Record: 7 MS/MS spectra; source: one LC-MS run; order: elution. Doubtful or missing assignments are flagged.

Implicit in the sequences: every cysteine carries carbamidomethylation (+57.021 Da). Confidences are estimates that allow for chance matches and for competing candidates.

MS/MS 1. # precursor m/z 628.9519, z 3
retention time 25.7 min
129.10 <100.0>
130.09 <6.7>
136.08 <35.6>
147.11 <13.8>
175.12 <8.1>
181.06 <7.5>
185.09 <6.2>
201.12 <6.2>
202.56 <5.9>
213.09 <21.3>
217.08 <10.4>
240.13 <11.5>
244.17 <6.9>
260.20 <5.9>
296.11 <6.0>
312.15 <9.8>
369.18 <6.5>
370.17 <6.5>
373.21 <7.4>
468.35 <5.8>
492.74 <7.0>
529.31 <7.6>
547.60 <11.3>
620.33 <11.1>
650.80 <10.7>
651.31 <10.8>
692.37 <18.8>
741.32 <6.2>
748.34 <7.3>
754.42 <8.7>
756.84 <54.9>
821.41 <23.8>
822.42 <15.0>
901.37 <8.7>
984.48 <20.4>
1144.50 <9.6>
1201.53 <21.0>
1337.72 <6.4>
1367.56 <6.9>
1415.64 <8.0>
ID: DEKPDVGCYEYRPEK [high, 99%]
Calculated mass: 1883.8360 Da; Precursor error: -1.1 ppm; Cleavages seen: 12 of 14; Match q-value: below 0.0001; Precursor neutral mass: 1883.834 Da
Marked peaks: 129.10: y1-18, 130.09: y1-17, 136.08: immonium Y, 147.11: y1, 185.09: internal PD-28, 213.09: internal PD, 217.08: a2, 312.15: internal PDV, 369.18: internal PDVG, 373.21: y3, 492.74: y7^2, 529.31: y4, 547.60: y13^3, 650.80: y10^2, 651.31: y10^2 M+1, 692.37: y5, 756.84: y12^2, 821.41: y6, 901.37: b8, 984.48: y7, 1144.50: y8, 1201.53: y9, 1415.64: y11

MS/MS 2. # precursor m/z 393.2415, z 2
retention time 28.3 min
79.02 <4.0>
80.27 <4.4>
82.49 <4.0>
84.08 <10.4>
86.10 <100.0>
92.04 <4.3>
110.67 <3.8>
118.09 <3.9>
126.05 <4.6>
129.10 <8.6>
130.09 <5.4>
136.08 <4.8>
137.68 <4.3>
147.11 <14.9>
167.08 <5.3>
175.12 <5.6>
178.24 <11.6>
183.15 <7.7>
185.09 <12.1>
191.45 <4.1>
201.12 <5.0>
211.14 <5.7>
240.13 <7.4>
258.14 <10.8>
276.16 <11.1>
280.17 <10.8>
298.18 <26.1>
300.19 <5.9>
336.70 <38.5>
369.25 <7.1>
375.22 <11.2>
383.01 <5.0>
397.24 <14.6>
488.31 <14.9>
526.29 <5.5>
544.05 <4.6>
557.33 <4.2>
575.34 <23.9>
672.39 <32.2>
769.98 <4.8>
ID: IPSLVEK [high, 99%]
Calculated mass: 784.4695 Da; Precursor error: -1.3 ppm; Cleavages seen: 6 of 6; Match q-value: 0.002; Precursor neutral mass: 784.468 Da
Marked peaks: 84.08: immonium K-17, 86.10: immonium L/I, 129.10: y1-18, 130.09: y1-17, 147.11: y1, 167.08: internal PS-18, 183.15: a2, 185.09: internal PS, 201.12: internal SL, 211.14: b2, 258.14: y2-18, 276.16: y2, 280.17: b3-18, 298.18: b3, 300.19: internal SLV, 336.70: y6^2, 375.22: y3, 397.24: internal PSLV, 488.31: y4, 526.29: internal PSLVE, 557.33: y5-18, 575.34: y5, 672.39: y6

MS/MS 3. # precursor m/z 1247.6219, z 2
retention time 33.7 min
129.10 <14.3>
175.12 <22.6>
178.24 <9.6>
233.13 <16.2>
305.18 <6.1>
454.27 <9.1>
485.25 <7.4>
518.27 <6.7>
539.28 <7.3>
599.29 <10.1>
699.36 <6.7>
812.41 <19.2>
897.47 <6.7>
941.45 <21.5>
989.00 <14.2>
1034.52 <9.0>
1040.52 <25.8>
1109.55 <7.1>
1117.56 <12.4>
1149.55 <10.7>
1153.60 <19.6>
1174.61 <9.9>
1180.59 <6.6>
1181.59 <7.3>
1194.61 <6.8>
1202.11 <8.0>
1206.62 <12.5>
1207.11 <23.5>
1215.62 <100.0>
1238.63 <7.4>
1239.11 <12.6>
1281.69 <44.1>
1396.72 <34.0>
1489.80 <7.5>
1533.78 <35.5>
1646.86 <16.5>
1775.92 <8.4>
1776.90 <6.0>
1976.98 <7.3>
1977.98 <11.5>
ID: M(ox)LKESNELHDKLVENVNYFR [high, 99%]
Calculated mass: 2493.2322 Da; Precursor error: -1.2 ppm; Cleavages seen: 14 of 19; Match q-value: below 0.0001; Precursor neutral mass: 2493.229 Da
Marked peaks: 175.12: y1, 233.13: a2, 454.27: b4-64, 485.25: y3, 518.27: b4, 599.29: y4, 812.41: y6, 897.47: b8-64, 941.45: y7, 989.00: y16^2, 1034.52: b9-64, 1040.52: y8, 1117.56: y18^2, 1149.55: b10-64, 1153.60: y9, 1215.62: precursor-64^2, 1238.63: precursor-18^2, 1239.11: precursor-17^2, 1281.69: y10, 1396.72: y11, 1489.80: b13-64, 1533.78: y12, 1646.86: y13, 1775.92: y14, 1976.98: y16, 1977.98: y16 M+1

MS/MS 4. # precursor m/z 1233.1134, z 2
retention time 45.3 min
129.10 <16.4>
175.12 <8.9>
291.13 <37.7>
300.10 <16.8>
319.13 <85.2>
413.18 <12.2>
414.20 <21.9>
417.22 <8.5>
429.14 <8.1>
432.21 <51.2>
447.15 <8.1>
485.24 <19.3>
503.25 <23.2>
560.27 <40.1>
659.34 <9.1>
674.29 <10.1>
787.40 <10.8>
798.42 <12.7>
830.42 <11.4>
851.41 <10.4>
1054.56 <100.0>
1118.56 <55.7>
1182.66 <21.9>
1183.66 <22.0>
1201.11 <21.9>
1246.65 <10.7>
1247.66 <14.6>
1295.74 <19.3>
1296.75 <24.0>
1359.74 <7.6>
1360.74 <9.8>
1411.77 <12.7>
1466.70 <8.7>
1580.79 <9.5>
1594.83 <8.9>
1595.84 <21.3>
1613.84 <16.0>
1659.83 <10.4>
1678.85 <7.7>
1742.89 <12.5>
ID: STGLADEIVIEEYEGQKIDDIK [low, 60%]
Precursor neutral mass: 2464.212 Da
Marked peaks: 129.10: y1-18, 674.29: b7, 1466.70: y12, 1678.85: y14

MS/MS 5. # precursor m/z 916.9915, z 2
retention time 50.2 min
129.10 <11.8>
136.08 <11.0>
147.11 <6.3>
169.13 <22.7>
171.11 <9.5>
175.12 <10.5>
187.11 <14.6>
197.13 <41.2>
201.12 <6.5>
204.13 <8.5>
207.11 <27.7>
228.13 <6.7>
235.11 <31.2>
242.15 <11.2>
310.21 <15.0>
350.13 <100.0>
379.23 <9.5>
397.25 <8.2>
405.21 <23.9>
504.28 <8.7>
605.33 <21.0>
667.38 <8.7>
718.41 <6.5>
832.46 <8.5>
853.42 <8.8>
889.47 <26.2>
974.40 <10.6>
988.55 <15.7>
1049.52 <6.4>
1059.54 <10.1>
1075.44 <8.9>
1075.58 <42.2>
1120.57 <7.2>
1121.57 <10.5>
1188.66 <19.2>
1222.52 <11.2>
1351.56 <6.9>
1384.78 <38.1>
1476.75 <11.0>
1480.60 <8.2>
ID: SFDVPVISVGNITVGGSGK [high, 99%]
Calculated mass: 1831.9680 Da; Precursor error: +0.3 ppm; Cleavages seen: 14 of 18; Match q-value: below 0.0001; Precursor neutral mass: 1831.968 Da
Marked peaks: 129.10: y1-18, 147.11: y1, 169.13: internal VP-28, 187.11: y2-17, 197.13: internal VP, 201.12: internal IS, 204.13: y2, 207.11: a2, 228.13: internal NI, 235.11: b2, 310.21: internal PVI, 350.13: b3, 397.25: internal PVIS, 405.21: y5, 504.28: y6, 605.33: y7, 718.41: y8, 832.46: y9, 889.47: y10, 988.55: y11, 1075.58: y12, 1188.66: y13, 1384.78: y15

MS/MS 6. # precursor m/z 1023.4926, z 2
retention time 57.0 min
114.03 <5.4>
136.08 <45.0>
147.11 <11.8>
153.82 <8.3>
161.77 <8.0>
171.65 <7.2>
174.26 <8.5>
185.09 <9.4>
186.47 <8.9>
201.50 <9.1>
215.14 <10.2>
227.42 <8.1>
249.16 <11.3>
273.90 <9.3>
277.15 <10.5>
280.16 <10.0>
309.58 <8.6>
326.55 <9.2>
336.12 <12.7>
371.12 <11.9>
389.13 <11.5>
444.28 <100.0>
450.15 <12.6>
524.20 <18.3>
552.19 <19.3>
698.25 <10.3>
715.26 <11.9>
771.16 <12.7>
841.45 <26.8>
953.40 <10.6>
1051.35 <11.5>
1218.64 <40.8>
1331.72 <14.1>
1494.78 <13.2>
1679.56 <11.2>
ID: TDDGYYIYTLFSYPSIK [fairly high, 90%]
Calculated mass: 2044.9670 Da; Precursor error: +1.8 ppm; Cleavages seen: 7 of 16; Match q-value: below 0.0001; Precursor neutral mass: 2044.971 Da
Marked peaks: 136.08: immonium Y, 147.11: y1, 185.09: internal PS, 215.14: internal TL, 249.16: internal YI-28, 277.15: internal YI, 336.12: internal DGY, 371.12: b4-18, 389.13: b4, 444.28: y4, 524.20: a5, 552.19: b5, 715.26: b6, 841.45: y7, 1218.64: y10, 1331.72: y11, 1494.78: y12

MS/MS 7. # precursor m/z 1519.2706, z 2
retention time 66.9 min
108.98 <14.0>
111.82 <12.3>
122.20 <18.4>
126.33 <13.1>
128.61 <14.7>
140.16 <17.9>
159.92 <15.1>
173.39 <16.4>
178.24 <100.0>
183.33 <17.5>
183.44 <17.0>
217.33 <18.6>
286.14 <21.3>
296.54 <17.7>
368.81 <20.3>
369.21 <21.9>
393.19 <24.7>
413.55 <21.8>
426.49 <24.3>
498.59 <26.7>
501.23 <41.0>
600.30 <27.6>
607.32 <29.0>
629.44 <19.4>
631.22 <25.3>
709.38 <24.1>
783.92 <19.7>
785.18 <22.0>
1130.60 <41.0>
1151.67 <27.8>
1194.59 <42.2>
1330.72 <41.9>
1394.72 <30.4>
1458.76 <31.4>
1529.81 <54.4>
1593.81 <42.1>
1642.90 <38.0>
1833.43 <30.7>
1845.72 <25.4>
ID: VSGGLGEYATPADILAQSLAACALTTIAM(ox)R [low, 60%]
Precursor neutral mass: 3036.527 Da
Marked peaks: 393.19: y3, 600.30: b7, 607.32: y5, 1130.60: y11-64, 1194.59: y11, 1330.72: y13-64, 1394.72: y13, 1529.81: y15-64, 1593.81: y15, 1642.90: y16-64

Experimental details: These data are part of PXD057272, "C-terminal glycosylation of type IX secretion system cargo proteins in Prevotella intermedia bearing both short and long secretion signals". The biological source of the sample is Prevotella intermedia ATCC 25611 = DSM 20706. Sample conditions: strain: ATCC 25611; medium: brain-heart infusion and tryptic soy broth with hemin, vitamin K and cysteine; time: 24 h growth. The digestion used trypsin. Acquisition instrument: Orbitrap Fusion Lumos.